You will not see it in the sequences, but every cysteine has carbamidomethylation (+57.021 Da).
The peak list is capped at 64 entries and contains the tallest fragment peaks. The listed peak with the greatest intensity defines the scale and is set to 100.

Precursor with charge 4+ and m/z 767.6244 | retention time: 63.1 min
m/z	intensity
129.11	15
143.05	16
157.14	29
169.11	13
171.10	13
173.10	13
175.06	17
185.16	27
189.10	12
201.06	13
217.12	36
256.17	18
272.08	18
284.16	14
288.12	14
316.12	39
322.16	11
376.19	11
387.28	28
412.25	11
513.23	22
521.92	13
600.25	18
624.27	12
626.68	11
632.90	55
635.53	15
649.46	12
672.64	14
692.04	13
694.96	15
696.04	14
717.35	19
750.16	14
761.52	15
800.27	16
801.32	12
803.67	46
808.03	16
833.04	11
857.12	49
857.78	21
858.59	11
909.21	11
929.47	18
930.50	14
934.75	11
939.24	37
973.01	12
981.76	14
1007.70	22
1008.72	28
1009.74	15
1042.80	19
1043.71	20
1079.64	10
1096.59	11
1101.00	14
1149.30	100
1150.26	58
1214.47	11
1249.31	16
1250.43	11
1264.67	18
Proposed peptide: TDVAIAAEPDAHYVLISTRDPDEHEFR (99%)
Chemical formula: C134H203N37O46; Calculated monoisotopic mass: 3066.4683 Da; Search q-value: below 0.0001; Neutral mass: 3066.468 Da; Residues whose order the peaks leave open: T1-D2, I5-A6, A7-E8, D10-A11, S17-T18, R19-D20, P21-D22, E23-E25
Peaks accounted for: y1-H2O 157.14; y1 175.06; a2 189.10; b2 217.12; a3 288.12; b3 316.12; y2 322.16; b4 387.28; b7-H2O 624.27; y15^3 626.68; y11^2 694.96; y5 717.35; y13^2 808.03; y14^2 857.78; y7 929.47; b18^2 934.75; y15^2 939.24; y16^2 1007.70; y18^2 1101.00; y19^2 1149.30; y21^2 1249.31

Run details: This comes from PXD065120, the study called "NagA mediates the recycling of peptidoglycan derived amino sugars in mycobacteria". In terms of species, the sample is from Mycolicibacterium smegmatis. Recorded for this sample: material: whole cells; medium: Middlebrook 7H9; time: mid-exponential phase (OD600 0.8); genotype: nagA deletion mutant. Proteolytic enzyme: trypsin. For these measurements the instrument was Orbitrap Fusion. MS2 resolution: low (0.5 m/z tolerance).